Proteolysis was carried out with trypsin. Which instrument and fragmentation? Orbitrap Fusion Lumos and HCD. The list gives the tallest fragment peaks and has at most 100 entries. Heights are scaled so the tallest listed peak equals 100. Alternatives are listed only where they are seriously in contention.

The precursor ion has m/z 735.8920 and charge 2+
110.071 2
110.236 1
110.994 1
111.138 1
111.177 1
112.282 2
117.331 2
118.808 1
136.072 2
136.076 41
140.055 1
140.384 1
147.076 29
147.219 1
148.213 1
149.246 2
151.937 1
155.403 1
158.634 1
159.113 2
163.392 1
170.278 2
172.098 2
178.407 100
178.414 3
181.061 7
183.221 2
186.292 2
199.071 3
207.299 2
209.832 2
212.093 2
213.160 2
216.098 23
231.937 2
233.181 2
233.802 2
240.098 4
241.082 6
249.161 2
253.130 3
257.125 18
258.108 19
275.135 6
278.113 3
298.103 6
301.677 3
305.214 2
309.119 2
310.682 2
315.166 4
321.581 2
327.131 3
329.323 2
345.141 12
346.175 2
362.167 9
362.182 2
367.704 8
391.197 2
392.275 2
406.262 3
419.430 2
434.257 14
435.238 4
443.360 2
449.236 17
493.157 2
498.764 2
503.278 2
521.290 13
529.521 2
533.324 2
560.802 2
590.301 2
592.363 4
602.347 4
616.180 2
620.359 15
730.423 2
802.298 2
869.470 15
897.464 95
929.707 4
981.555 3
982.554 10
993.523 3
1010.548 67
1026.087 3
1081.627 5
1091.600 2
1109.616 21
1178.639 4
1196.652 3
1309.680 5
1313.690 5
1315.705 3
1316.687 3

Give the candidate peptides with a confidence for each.
[+304.2071]-ESVNYLVSQQ
Confidence: near certain, 99%

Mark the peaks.
136.076 (Y immonium), 147.076 (y1), 213.160 (internal LV), 216.098 (internal SQ), 257.125 (y2-H2O), 258.108 (y2-NH3), 275.135 (y2), 278.113 (internal NY), 305.214 (whole tag), 315.166 (internal VSQ), 345.141 (y3-NH3), 362.167 (y3), 391.197 (internal NYL), 406.262 (a1), 434.257 (b1), 503.278 (b2-H2O), 521.290 (b2), 592.363 (a3), 602.347 (b3-H2O), 620.359 (b3), 869.470 (a5), 897.464 (b5), 982.554 (a6), 993.523 (b6-NH3), 1010.548 (b6), 1081.627 (a7), 1091.600 (b7-H2O), 1109.616 (b7), 1178.639 (b8-H2O), 1196.652 (b8)